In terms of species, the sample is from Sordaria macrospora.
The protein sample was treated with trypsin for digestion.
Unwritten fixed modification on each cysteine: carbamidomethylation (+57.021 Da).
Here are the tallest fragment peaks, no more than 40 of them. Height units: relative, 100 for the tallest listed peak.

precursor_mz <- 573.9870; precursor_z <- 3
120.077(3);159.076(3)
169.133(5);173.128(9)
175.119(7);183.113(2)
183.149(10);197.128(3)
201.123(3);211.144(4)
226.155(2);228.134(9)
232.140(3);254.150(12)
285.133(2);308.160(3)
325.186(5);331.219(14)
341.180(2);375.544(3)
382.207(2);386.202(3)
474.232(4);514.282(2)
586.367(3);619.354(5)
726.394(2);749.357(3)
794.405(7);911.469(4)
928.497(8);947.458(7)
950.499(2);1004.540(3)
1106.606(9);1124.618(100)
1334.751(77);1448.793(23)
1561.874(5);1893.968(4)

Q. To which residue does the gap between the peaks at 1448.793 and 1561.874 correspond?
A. They sit 113.081 apart, and that matches leucine or isoleucine (L/I) (residue mass 113.084).

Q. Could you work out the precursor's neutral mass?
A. Subtract 1.00728 from the m/z and multiply the result by 3: 1718.939 Da.

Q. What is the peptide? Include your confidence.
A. GTLNPIPVGGAPSLDRR (prob. 99%)

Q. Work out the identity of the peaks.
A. 175.12 is y1 | 331.22 is y2 | 928.50 is y9 | 514.28 is y10^2 | 1124.62 is y11 | 619.35 is y12^2 | 1334.75 is y13 | 1448.79 is y14 | 1561.87 is y15 | 159.08 is b2 | 386.20 is b4 | 726.39 is y6-NH3 | 911.47 is y9-NH3 | 1106.61 is y11-H2O | 254.15 is b3-H2O | 169.13 is int PV-CO | 173.13 is int SL-CO | 183.11 is int SL-H2O | 183.15 is int PI-CO | 197.13 is int PV | 201.12 is int SL | 211.14 is int PI | 228.13 is int LN | 325.19 is int LNP | 382.21 is int PVGGA

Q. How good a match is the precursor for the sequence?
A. A theoretical m/z of 573.9882 puts the error at -2.1 ppm.

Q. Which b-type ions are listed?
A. b2 and b4.

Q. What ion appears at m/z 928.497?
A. Assignment for m/z 928.497: y9, i.e. the last 9 residues (GGAPSLDRR), charge 1+.